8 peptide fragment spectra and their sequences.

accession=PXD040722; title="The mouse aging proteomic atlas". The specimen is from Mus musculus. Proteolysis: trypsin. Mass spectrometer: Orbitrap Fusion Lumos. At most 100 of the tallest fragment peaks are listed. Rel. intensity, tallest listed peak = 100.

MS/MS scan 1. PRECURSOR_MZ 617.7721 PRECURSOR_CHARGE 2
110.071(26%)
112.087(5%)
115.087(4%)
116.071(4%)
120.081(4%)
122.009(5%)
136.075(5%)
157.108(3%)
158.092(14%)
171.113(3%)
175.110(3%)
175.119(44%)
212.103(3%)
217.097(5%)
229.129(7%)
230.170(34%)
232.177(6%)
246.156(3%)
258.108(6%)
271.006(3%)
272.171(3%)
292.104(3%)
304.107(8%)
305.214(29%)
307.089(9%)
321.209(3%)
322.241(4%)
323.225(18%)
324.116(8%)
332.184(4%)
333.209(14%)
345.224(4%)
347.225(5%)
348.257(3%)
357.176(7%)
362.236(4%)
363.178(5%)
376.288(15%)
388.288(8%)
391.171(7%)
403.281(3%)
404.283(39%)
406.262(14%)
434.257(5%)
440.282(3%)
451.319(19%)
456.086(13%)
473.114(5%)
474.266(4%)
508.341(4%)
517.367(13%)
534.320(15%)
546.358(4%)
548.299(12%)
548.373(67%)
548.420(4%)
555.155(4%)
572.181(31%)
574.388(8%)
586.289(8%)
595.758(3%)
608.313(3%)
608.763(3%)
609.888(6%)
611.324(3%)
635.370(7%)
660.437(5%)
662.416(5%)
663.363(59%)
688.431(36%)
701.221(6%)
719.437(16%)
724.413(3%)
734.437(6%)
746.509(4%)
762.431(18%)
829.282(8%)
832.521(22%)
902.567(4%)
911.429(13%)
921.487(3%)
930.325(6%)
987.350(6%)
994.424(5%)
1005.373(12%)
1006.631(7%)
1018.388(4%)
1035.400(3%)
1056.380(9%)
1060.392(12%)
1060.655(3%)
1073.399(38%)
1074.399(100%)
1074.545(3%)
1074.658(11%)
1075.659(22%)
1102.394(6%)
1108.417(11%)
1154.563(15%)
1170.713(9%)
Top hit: [+304.2071]-TQEVC[+45.9877]C[+45.9877]R (prob. 0.90)
Labelled peaks: y1 +R = 175.119, y2 +C[+45.9877] = 324.116, y3 +C[+45.9877] = 473.114, y4 +V = 572.181, y5 +E = 701.221, y6 +Q = 829.282, b1 +[+304.2071]-T = 406.262, b2 +Q = 534.320, b3 +E = 663.363, b4 +V = 762.431, b5 +C[+45.9877] = 911.429, y1-18 = 157.108, y1-17 = 158.092, y2-17 = 307.089, y3-17 = 456.086, y4-17 = 555.155, a3 = 635.370, a4 = 734.437, precursor-18^2 = 608.763, int(QEV) = 357.176, immonium R-17 = 112.087, cleaved tag = 305.214

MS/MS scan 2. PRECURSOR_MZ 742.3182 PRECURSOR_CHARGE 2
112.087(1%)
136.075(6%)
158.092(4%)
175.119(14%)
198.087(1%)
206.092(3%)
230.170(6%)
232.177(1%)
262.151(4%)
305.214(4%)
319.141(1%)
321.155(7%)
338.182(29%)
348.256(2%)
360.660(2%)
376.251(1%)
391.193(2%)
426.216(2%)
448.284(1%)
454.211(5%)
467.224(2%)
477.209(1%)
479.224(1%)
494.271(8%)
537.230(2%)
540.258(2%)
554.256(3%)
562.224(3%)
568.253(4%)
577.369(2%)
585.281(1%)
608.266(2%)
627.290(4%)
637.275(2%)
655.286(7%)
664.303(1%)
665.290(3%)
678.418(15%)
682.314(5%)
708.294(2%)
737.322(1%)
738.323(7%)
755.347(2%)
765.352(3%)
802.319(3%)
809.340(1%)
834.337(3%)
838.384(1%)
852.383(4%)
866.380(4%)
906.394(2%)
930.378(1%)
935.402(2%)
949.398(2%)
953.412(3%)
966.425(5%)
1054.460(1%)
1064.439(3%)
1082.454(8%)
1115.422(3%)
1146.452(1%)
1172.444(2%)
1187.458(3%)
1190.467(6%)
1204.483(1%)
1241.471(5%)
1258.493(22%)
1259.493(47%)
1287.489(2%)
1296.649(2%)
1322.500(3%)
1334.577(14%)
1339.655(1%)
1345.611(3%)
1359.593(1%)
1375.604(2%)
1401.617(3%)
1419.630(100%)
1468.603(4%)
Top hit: [+304.2071]-C[+45.9877]NSM[+15.9949]QSEYR (prob. 0.90)
Labelled peaks: y1 +R = 175.119, y2 +Y = 338.182, y3 +E = 467.224, y4 +S = 554.256, y5 +Q = 682.314, b1 +[+304.2071]-C[+45.9877] = 454.211, b2 +N = 568.253, b3 +S = 655.286, b4 +M[+15.9949] = 802.319, b5 +Q = 930.378, b7 +SE = 1146.452, y1-17 = 158.092, y2-17 = 321.155, y4-17 = 537.230, y5-18 = 664.303, y5-17 = 665.290, y6-64 = 765.352, y7-64 = 852.383, y8-64 = 966.425, b3-18 = 637.275, b4-64 = 738.323, b5-64 = 866.380, b6-64 = 953.412, b7-64 = 1082.454, a1 = 426.216, a2 = 540.258, a3 = 627.290, immonium R-17 = 112.087, immonium Y = 136.075, cleaved tag = 305.214

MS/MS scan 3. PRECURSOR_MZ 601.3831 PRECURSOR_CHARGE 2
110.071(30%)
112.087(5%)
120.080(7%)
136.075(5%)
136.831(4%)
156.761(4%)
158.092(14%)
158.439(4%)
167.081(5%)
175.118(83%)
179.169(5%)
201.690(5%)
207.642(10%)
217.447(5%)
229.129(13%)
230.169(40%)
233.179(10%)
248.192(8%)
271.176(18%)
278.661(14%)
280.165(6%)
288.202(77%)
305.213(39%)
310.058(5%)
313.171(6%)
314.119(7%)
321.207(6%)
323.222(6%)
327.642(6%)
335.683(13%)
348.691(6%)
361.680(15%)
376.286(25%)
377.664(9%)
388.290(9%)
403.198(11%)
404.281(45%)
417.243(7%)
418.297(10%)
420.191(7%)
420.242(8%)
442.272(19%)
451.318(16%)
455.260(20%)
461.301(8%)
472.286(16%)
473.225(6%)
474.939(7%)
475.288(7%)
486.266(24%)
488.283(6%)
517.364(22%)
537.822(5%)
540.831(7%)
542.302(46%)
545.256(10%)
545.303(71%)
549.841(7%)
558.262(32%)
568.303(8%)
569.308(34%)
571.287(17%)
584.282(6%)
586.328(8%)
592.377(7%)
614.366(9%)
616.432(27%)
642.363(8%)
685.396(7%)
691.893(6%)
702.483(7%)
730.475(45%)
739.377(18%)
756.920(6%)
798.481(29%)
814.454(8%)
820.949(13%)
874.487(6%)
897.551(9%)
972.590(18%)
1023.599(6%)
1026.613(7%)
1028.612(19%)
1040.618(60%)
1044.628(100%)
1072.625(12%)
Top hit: (+304.21)-VLVNPSLR (prob. 0.99)
Labelled peaks: y1 +R = 175.118, y2 +L = 288.202, y4 +PS = 472.286, y5 +N = 586.328, y6 +V = 685.396, y7 +L = 798.481, b1 +(+304.21)-V = 404.281, b2 +L = 517.364, b3 +V = 616.432, b4 +N = 730.475, y1-17 = 158.092, y2-17 = 271.176, y4-17 = 455.260, y5-17 = 569.308, a1 = 376.286, a4 = 702.483, precursor-18^2 = 592.377, immonium R-17 = 112.087, cleaved tag = 305.213

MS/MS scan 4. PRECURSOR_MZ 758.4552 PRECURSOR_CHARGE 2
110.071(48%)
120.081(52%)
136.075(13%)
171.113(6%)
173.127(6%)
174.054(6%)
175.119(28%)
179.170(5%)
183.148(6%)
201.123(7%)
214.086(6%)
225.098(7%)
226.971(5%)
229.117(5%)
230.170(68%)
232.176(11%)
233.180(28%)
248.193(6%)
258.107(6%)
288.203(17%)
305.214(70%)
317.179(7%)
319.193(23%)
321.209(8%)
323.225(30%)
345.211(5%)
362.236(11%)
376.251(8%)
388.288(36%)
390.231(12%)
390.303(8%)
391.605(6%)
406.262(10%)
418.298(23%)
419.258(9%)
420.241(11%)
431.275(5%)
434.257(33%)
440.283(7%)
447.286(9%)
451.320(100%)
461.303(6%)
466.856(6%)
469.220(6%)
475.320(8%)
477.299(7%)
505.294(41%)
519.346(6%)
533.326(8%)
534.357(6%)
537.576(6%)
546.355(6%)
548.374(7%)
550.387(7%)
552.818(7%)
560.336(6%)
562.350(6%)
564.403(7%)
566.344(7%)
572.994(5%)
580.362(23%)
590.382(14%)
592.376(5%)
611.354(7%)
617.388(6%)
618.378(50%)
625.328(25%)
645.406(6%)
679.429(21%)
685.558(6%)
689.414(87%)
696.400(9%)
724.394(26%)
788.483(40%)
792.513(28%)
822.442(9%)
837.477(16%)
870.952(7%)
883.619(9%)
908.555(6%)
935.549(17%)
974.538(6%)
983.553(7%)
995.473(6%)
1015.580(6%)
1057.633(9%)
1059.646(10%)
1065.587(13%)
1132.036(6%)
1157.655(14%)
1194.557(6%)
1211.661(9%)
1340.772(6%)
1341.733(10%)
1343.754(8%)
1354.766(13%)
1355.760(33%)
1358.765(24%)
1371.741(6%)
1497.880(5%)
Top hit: (+304.21)-AANYLDIK(+304.21) (prob. 0.95)
Labelled peaks: y1 +K(+304.21) = 451.320, y2 +I = 564.403, y3 +D = 679.429, y4 +L = 792.513, b1 +(+304.21)-A = 376.251, b2 +A = 447.286, b4 +NY = 724.394, b5 +L = 837.477, b7 +DI = 1065.587, a4 = 696.400, immonium Y = 136.075, cleaved tag = 305.214

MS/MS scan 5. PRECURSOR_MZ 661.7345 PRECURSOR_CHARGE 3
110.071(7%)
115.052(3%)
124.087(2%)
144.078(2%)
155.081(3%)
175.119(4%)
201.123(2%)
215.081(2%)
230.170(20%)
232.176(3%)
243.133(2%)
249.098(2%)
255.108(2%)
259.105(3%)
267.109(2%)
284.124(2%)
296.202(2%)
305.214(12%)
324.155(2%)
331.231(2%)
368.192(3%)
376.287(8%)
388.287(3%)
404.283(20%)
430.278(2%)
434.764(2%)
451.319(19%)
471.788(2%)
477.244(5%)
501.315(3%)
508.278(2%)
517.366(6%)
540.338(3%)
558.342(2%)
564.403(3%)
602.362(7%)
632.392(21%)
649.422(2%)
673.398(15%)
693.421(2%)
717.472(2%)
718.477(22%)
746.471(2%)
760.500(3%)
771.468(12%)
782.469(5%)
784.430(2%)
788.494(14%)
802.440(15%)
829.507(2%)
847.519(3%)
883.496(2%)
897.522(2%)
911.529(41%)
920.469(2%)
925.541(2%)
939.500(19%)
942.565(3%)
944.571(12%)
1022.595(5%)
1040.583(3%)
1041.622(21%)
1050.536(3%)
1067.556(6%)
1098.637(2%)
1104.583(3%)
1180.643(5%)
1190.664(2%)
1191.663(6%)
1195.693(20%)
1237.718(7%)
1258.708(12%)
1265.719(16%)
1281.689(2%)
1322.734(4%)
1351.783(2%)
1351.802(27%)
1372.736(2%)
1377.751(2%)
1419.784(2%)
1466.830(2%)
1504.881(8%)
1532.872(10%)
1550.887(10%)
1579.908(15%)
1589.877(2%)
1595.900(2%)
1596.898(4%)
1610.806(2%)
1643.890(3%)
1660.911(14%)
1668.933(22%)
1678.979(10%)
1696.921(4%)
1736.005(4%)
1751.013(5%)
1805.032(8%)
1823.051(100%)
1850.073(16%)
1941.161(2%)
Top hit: (+304.21)-VLDRPGPPEGPLK(+304.21) (prob. 0.99)
Labelled peaks: y1 +K(+304.21) = 451.319, y2 +L = 564.403, y3^2 +P = 331.231, y4 +G = 718.477, y5 +E = 847.519, y6 +P = 944.571, y7 +P = 1041.622, y8 +G = 1098.637, y9 +P = 1195.693, y10 +R = 1351.802, y11 +D = 1466.830, y12 +L = 1579.908, b1 +(+304.21)-V = 404.283, b2 +L = 517.366, b3 +D = 632.392, b4 +R = 788.494, b6 +PG = 942.565, b6^2 = 471.788, b9 +PPE = 1265.719, b10 +G = 1322.734, b11 +P = 1419.784, b12 +L = 1532.872, y5-18 = 829.507, b4-17 = 771.468, b5-17^2 = 434.764, b6-17 = 925.541, b7-17 = 1022.595, a1 = 376.287, a4 = 760.500, a9 = 1237.718, a12 = 1504.881, int(PEG) = 284.124, int(PPE) = 324.155, cleaved tag = 305.214

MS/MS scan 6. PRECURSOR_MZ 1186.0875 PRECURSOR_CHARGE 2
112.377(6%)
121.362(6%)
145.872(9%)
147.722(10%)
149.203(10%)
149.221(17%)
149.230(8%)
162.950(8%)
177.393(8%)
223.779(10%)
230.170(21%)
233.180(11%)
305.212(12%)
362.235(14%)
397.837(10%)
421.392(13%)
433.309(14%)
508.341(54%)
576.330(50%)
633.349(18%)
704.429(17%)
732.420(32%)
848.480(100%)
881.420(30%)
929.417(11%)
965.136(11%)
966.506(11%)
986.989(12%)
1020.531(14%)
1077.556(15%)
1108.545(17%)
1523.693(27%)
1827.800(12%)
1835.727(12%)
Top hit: [+304.2071]-GVDGVC[+45.9877]LNWGGDPQDGK[+304.2071] (prob. 0.90)
Labelled peaks: y2 +GK[+304.2071] = 508.341, y5 +PQD = 848.480, y7 +GD = 1020.531, y8 +G = 1077.556, b1 +[+304.2071]-G = 362.235, b3 +VD = 576.330, b4 +G = 633.349, b5 +V = 732.420, b6 +C[+45.9877] = 881.420, b8 +LN = 1108.545, b12 = 1523.693, a2 = 433.309, a5 = 704.429, cleaved tag = 305.212

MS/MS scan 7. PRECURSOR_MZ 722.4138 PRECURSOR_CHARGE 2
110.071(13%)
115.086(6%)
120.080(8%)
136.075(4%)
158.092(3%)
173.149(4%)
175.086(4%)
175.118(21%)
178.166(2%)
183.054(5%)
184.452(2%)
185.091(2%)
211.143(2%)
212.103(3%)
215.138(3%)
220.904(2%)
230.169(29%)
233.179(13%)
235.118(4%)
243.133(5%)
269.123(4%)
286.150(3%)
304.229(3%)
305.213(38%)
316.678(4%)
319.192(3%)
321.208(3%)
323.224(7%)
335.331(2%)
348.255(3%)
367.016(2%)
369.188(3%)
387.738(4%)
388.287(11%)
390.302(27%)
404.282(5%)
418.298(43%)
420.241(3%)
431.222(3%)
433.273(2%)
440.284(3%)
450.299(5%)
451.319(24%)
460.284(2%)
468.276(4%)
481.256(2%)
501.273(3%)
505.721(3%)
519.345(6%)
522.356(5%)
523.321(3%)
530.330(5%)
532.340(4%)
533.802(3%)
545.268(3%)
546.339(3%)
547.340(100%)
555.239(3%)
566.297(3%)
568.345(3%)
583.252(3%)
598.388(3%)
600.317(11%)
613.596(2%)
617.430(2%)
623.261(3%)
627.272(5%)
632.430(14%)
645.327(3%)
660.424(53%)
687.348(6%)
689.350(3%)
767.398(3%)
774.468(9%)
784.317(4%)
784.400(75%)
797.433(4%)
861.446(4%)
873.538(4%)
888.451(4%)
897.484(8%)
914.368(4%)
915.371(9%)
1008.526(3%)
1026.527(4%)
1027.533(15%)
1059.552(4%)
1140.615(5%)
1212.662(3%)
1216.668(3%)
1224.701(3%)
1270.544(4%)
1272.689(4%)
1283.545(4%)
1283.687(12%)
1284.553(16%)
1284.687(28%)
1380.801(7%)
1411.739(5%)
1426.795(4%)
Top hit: [+304.2071]-IEIPSC[+45.9877]K[+304.2071] (prob. 0.90)
Labelled peaks: y1 +K[+304.2071] = 451.319, y2 +C[+45.9877] = 600.317, y3 +S = 687.348, y4 +P = 784.400, y5 +I = 897.484, y6 +E = 1026.527, b1 +[+304.2071]-I = 418.298, b2 +E = 547.340, b3 +I = 660.424, a1 = 390.302, a2 = 519.345, a3 = 632.430, int(PS) = 185.091, int(IP) = 211.143, int(EI-28) = 215.138, int(EI) = 243.133, cleaved tag = 305.213

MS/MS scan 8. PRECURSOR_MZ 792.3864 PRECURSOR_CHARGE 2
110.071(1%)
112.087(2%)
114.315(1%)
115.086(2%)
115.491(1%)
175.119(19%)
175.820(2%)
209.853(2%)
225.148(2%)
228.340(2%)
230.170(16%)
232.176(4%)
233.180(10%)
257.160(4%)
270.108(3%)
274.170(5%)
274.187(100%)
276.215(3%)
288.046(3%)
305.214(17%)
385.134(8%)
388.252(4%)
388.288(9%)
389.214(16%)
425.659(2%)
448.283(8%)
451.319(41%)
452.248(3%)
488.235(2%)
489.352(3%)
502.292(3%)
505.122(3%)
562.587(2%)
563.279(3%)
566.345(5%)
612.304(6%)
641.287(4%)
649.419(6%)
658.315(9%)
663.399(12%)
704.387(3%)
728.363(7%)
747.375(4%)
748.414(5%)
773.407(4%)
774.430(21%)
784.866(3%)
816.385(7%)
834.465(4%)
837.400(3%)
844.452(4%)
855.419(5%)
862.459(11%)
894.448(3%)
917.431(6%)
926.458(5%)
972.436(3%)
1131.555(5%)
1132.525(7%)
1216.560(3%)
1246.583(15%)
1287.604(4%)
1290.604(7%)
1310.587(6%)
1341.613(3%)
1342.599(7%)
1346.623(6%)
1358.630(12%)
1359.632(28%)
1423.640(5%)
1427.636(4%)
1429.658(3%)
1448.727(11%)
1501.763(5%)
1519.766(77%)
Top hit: (+304.21)-M(+15.99)NTTSAPGDDVR (prob. 0.99)
Labelled peaks: y1 +R = 175.119, y2 +V = 274.187, y3 +D = 389.214, y6 +PGD = 658.315, y8 +SA = 816.385, y9 +T = 917.431, y11 +NT = 1132.525, b1 +(+304.21)-M(+15.99) = 452.248, b5 = 855.419, b6 +A = 926.458, b10 = 1310.587, y2-17 = 257.160, y6-17 = 641.287, b2-64 = 502.292, b4-64 = 704.387, b6-64 = 862.459, b9-64 = 1131.555, b10-64 = 1246.583, int(PGD) = 270.108, int(PGDD) = 385.134, immonium R-17 = 112.087, cleaved tag = 305.214